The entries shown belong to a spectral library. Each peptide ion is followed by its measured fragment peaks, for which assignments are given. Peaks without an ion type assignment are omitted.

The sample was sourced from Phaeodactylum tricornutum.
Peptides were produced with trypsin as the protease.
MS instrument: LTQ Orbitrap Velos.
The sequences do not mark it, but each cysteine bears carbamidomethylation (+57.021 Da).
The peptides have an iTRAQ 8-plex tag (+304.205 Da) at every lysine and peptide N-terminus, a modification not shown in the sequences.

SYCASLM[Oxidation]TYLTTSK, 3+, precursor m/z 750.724
136.076 / 68% = immonium Y
231.080 / 27% = int. M[Oxidation]T-H2O
237.123 / 14% = int. TY-CO
249.090 / 14% = int. M[Oxidation]T
265.118 / 6% = int. TY
305.211 / 20% = tag ion
392.244 / 12% = b1
451.315 / 52% = y1
538.347 / 60% = y2
555.305 / 15% = b2
639.395 / 63% = y3
715.337 / 15% = b3
722.436 / 6% = y4-H2O
740.443 / 100% = y4
786.373 / 31% = b4
835.510 / 7% = y5-H2O
853.527 / 60% = y5
855.393 / 35% = b5-H2O
873.404 / 56% = b5
958.497 / 8% = a6
968.476 / 20% = b6-H2O
986.489 / 64% = b6
1016.589 / 14% = y6
1069.520 / 6% = b7-CH4SO
1117.633 / 10% = y7
1133.522 / 20% = b7
1216.554 / 21% = b8-H2O
1234.574 / 19% = b8
1397.629 / 7% = b9
Assignment confidence: 0.99

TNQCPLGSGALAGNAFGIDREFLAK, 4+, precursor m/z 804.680
133.043 / 10% = immonium C(cam)
268.167 / 5% = int. PLG
451.314 / 17% = y1
520.294 / 7% = b2
522.351 / 10% = y2
635.431 / 6% = y3
648.361 / 25% = b3
676.893 / 10% = y9²⁺
750.429 / 20% = y10²⁺
785.948 / 15% = y11²⁺
808.390 / 67% = b4
842.965 / 13% = y12²⁺
871.480 / 98% = y13²⁺
898.482 / 7% = y14-NH3²⁺
906.997 / 100% = y14²⁺
963.540 / 48% = y15²⁺
999.053 / 13% = y16²⁺
1018.531 / 18% = b6
1027.565 / 36% = y17²⁺
1071.085 / 14% = y18²⁺
1075.553 / 8% = b7
1090.583 / 6% = y19-H2O²⁺
1099.596 / 47% = y19²⁺
1162.568 / 7% = b8
1204.658 / 28% = y21²⁺
1290.643 / 21% = b10
Assignment confidence: 0.99

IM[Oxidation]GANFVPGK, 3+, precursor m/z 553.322
303.198 / 57% = y3²⁺
305.208 / 36% = tag ion
418.293 / 100% = b1
451.313 / 63% = y1
508.336 / 32% = y2
565.328 / 26% = b2
605.387 / 89% = y3
807.430 / 70% = b5
954.497 / 43% = b6
Assignment confidence: 0.99

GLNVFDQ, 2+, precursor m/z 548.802
130.049 / 51% = y1-NH3
147.076 / 42% = y1
235.107 / 4% = int. FD-CO
244.089 / 7% = y2-H2O
245.075 / 16% = y2-NH3
262.102 / 20% = y2
263.102 / 4% = int. FD
305.209 / 4% = tag ion
362.229 / 41% = b1
447.317 / 14% = a2
475.312 / 37% = b2
561.360 / 17% = a3
589.355 / 100% = b3
660.432 / 11% = a4
688.421 / 12% = b4
Assignment confidence: 0.98

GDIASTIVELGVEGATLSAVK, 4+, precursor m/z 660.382
157.097 / 6% = int. GV
229.118 / 18% = int. DI
275.694 / 10% = y2²⁺
286.139 / 7% = int. GVE
342.200 / 7% = int. IVE
371.228 / 6% = int. LSAV
399.224 / 10% = int. VELG
451.313 / 100% = y1
477.258 / 11% = b2
550.381 / 92% = y2
590.341 / 19% = b3
621.420 / 49% = y3
690.437 / 5% = y4-H2O
708.449 / 96% = y4
724.934 / 7% = y12²⁺
730.403 / 16% = b5-H2O
748.413 / 10% = b5
821.537 / 25% = y5
831.447 / 44% = b6-H2O
849.455 / 46% = b6
922.581 / 25% = y6
944.532 / 14% = b7-H2O
962.540 / 43% = b7
993.618 / 5% = y7
1050.640 / 16% = y8
1061.606 / 15% = b8
1179.682 / 11% = y9
1190.650 / 28% = b9
Assignment confidence: 0.99

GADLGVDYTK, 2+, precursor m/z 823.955
136.075 / 28% = immonium Y
305.208 / 24% = tag ion
362.230 / 37% = b1
405.272 / 16% = a2
433.272 / 19% = b2
451.314 / 28% = y1
548.289 / 100% = b3
661.379 / 16% = b4
715.417 / 14% = y3
718.395 / 28% = b5
932.494 / 37% = b7
1197.628 / 16% = y8-NH3
Assignment confidence: 0.90